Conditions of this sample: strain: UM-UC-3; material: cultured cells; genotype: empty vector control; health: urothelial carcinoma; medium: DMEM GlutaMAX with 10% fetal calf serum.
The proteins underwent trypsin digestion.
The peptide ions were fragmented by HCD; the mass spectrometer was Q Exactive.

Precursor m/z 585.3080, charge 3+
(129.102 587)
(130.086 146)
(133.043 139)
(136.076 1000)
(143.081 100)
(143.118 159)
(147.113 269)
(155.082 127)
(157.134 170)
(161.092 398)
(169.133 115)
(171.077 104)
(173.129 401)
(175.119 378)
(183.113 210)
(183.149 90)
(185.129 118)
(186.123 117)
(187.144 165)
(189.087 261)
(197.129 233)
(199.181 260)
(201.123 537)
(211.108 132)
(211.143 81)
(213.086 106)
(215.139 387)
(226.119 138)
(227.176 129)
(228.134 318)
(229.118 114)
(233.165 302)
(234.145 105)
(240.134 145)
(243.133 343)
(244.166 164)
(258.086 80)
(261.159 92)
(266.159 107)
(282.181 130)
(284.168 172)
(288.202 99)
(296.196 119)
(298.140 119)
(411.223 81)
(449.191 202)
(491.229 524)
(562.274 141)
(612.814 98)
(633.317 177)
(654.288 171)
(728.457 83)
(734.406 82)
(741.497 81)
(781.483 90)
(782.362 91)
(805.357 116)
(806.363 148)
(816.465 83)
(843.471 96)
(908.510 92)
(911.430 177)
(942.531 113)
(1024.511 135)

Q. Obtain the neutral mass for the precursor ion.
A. Result 1752.902 Da; calc: (m/z − 1.00728) × 3.

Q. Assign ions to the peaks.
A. {"y1 +K": 147.113, "y2 +S": 234.145, "y4 +PC[Carbamidomethyl]": 491.229, "y5 +Y": 654.288, "y7 +EK": 911.430, "y8 +L": 1024.511, "y10 2+ +SL": 612.814, "b2 +TS": 189.087, "b8": 843.471, "y1-H2O": 129.102, "y1-NH3": 130.086, "b2-H2O": 171.077, "a2": 161.092, "immonium C(cam)": 133.043, "immonium Y": 136.076}

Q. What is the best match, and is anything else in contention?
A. TSLEVSLLEKYPC[Carbamidomethyl]SK
Assignment confidence: 99%